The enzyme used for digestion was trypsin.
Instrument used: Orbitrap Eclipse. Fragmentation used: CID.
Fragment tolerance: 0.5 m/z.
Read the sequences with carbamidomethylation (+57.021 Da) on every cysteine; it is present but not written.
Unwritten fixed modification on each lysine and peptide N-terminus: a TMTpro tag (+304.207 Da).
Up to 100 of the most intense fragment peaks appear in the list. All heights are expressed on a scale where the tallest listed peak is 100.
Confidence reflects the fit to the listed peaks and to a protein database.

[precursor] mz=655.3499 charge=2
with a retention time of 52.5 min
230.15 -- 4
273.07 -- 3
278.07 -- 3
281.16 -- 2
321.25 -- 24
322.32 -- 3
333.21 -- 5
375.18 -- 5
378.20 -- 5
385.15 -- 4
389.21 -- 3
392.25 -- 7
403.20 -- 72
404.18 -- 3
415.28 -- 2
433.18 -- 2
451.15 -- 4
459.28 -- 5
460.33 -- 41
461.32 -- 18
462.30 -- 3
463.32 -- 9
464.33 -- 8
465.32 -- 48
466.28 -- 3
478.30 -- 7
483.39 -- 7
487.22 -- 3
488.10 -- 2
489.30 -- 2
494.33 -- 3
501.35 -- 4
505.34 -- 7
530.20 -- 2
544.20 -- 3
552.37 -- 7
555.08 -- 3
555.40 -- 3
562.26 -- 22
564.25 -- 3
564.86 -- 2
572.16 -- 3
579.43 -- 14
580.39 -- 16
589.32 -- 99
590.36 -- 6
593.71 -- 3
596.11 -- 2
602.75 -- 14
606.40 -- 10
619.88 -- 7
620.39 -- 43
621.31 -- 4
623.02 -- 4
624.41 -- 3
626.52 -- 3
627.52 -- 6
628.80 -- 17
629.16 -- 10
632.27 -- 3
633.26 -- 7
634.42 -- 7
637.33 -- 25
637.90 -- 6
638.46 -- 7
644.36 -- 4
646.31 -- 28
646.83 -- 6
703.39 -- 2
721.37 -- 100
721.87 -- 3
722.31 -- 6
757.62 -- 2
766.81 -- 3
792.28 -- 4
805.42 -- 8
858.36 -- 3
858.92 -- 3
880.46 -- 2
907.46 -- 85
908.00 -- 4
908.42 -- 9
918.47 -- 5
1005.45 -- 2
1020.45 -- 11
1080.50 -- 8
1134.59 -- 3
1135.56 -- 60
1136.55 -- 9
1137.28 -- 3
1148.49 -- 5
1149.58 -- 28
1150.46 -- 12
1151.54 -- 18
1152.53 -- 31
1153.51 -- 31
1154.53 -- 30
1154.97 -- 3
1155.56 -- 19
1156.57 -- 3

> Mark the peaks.
403.20: y3 +LDR | 589.32: y5 +AD | 805.42: y7 +TD | 918.47: y8 +L | 392.25: b1 +S | 505.34: b2 +L | 606.40: b3 +T | 721.37: b4 +D | 907.46: b6 +AD | 1020.45: b7 +L | 1135.56: b8 +D | 273.07: y2-NH3 | 385.15: y3-H2O | 487.22: b2-H2O | 703.39: b4-H2O | 646.31: parent-H2O++ | 404.18: y3 isotope | 590.36: y5 isotope | 1136.55: b8 isotope

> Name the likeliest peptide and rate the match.
SLTDADLDR
How sure: near certain